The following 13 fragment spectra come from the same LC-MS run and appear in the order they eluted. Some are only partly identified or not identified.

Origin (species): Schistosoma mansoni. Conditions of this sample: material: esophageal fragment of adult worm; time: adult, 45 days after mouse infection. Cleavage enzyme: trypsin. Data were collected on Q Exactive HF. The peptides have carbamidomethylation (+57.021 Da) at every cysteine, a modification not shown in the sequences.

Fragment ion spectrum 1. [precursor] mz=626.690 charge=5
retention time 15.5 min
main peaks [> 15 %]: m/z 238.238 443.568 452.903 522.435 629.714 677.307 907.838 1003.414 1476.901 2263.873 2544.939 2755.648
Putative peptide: not identified

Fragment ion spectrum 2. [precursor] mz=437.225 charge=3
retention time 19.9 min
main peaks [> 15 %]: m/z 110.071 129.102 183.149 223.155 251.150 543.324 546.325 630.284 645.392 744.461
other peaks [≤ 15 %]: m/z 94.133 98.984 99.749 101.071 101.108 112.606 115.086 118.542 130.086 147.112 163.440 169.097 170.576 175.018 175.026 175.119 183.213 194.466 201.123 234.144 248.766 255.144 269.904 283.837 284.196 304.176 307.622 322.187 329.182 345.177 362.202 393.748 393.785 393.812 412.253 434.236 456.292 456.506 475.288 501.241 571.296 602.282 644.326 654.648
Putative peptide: RADASEHSLAPR (confidence 80%)
Ion assignments:
| m/z | ion |
|---|---|
| 110.07 | imm H |
| 175.12 | y1 |
| 255.14 | y2-NH3 |
| 456.29 | y4 |
| 501.24 | b5 |
| 543.32 | y5 |
| 630.28 | b6 |
Further peaks fit a co-eluting peptide: KVVALQSK/2 at m/z 436.78, with y1 147.11, y2 234.14, y3 362.20, y4 475.29, y5 546.33, y6 645.39, y7 744.46

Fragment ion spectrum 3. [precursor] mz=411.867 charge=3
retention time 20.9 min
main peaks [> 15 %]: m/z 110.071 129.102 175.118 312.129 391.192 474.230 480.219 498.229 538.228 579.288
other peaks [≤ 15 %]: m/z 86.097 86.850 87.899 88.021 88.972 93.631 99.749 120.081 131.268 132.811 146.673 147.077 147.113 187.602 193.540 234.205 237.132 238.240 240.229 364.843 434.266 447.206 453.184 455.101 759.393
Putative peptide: SSHVSVVM(ox)SER (confidence 90%)
Molecular formula: C49H84N16O19S
Explained intensity: 66%
Ion assignments:
| m/z | ion |
|---|---|
| 110.07 | imm H |
| 147.08 | a2 |
| 175.12 | y1 |
| 237.13 | int. HV |
| 312.13 | b3 |
| 391.19 | y3 |
| 474.23 | y4-CH4SO |
| 480.22 | b5-H2O |
| 498.23 | b5 |
| 538.23 | y4 |
| 579.29 | b6-H2O |
| 759.39 | y7-CH4SO |

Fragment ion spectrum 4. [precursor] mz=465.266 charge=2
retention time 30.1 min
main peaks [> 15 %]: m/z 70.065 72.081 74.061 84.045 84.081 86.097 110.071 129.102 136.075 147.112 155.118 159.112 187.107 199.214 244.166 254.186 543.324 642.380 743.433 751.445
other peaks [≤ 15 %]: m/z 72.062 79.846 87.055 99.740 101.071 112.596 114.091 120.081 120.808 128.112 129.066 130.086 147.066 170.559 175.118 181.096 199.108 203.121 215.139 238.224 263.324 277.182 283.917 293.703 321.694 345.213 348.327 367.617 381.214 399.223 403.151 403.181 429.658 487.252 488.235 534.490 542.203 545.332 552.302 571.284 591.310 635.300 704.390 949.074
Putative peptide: SVTPSITPK (confidence 80%)
Ion assignments:
| m/z | ion |
|---|---|
| 70.07 | imm P |
| 72.08 | imm V |
| 74.06 | imm T |
| 84.08 | imm K-NH3 |
| 86.10 | imm L/I |
| 129.10 | y1-H2O |
| 130.09 | y1-NH3 |
| 147.11 | y1 |
| 159.11 | a2 |
| 181.10 | int. TP-H2O |
| 187.11 | b2 |
| 199.11 | int. TP |
| 215.14 | int. IT |
| 244.17 | y2 |
| 321.69 | y6++ |
| 345.21 | y3 |
| 399.22 | int. TPSI |
| 545.33 | y5 |
| 642.38 | y6 |
| 743.43 | y7 |

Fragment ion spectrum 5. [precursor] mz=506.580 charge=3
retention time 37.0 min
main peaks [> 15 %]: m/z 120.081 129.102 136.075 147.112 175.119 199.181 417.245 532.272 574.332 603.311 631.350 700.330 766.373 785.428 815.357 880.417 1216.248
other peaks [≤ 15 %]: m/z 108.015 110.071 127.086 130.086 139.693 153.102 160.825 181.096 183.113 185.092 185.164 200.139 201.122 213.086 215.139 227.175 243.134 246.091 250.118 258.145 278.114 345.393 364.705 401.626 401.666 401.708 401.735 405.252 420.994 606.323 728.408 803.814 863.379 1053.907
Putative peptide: KYISNPDYNFEK (confidence 90%)
Molecular formula: C70H100N16O22
Explained intensity: 30%
Ion assignments:
| m/z | ion |
|---|---|
| 120.08 | imm F |
| 129.10 | y1-H2O |
| 130.09 | y1-NH3 |
| 136.08 | imm Y |
| 147.11 | y1 |
| 258.15 | y2-H2O |
| 405.25 | b3 |
| 606.32 | b5 |
| 700.33 | y5 |
| 815.36 | y6 |
Further peaks fit a co-eluting peptide: MNYADIER/2 at m/z 506.23, with y1 175.12, b2 246.09, y3 417.25, y4 532.27, y5 603.31, y6 766.37, y7 880.42

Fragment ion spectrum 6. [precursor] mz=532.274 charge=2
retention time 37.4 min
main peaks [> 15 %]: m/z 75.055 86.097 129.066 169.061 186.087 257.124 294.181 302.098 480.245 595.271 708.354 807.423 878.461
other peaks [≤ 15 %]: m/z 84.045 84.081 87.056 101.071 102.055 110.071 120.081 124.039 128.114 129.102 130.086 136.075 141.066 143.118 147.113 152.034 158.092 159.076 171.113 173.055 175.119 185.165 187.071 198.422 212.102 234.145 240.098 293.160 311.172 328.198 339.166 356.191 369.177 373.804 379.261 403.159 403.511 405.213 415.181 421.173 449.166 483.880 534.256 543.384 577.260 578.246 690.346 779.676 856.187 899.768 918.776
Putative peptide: not identified

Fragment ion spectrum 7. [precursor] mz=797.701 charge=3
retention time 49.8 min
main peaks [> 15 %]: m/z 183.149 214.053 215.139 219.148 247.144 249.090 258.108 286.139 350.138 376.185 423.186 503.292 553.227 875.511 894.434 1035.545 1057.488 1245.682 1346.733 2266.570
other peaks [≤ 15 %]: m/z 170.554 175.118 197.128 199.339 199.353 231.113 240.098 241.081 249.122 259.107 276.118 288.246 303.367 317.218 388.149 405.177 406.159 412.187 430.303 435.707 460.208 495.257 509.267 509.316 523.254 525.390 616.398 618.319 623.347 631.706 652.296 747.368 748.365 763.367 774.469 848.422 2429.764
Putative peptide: ELTQSDRNEM(ox)IYFEDSGIAR at M+1 (confidence 90%)
Molecular formula: C100H156N28O38S
Explained intensity: 13%
Ion assignments:
| m/z | ion |
|---|---|
| 175.12 | y1 |
| 215.14 | a2 |
| 503.29 | y5 |
| 618.32 | y6 |
| 747.37 | y7 |
| 748.37 | y7 isotope |
| 894.43 | y8 |
| 1057.49 | y9 |

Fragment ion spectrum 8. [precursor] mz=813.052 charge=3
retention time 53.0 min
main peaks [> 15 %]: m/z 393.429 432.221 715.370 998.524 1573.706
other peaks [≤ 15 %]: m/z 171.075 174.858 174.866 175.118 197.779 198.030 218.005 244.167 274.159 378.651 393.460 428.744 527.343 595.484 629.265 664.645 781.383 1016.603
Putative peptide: unidentified

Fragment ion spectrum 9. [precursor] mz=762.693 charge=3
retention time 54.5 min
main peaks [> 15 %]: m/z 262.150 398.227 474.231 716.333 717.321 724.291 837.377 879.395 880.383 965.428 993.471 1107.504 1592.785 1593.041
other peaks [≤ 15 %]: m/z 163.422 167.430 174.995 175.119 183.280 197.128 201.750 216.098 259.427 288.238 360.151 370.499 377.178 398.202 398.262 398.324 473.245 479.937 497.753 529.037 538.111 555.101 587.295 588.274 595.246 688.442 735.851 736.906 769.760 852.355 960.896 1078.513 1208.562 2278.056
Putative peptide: LNHDDELQLTNLYENPNSR at M+1 (confidence 90%)
Molecular formula: C96H149N29O36
Explained intensity: 37%
Ion assignments:
| m/z | ion |
|---|---|
| 175.12 | y1 |
| 262.15 | y2 |
| 473.25 | y4 |
| 587.30 | y5 |
| 595.25 | b5 |
| 716.33 | y6 |
| 724.29 | b6 |
| 837.38 | b7 |
| 879.40 | y7 |
| 965.43 | b8 |
| 1078.51 | b9 |

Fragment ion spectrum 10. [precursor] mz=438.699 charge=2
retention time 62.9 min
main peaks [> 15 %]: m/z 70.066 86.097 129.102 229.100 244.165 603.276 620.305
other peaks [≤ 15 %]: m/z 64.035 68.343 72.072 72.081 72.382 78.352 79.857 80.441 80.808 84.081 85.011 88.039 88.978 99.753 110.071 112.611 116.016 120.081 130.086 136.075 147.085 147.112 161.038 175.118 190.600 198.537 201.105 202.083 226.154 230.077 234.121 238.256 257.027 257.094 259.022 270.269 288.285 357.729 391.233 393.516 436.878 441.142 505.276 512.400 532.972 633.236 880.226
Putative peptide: (pyro)-QNEMFPK (confidence 40%)
Ion assignments:
| m/z | ion |
|---|---|
| 70.07 | imm P |
| 84.08 | imm K-NH3 |
| 120.08 | imm F |
| 129.10 | y1-H2O |
| 130.09 | y1-NH3 |
| 147.11 | y1 |
| 226.15 | y2-H2O |
| 244.17 | y2 |
| 391.23 | y3 |
| 633.24 | b5 |

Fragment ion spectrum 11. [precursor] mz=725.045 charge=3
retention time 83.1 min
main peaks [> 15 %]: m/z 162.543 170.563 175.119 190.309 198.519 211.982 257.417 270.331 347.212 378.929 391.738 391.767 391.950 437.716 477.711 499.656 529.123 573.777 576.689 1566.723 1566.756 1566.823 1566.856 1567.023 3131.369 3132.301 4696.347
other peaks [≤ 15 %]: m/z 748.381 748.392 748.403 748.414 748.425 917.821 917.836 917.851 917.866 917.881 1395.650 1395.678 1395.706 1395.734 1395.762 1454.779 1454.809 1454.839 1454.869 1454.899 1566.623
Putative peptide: unassigned

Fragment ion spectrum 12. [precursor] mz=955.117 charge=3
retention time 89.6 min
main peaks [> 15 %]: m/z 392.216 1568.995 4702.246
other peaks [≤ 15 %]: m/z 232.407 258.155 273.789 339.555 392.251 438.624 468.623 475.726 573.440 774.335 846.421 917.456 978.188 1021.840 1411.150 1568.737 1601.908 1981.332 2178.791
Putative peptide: no peptide assigned

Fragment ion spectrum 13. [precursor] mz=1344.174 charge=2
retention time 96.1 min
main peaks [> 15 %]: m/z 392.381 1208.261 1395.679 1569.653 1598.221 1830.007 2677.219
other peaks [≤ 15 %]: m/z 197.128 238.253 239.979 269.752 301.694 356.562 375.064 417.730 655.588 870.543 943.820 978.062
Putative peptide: unidentified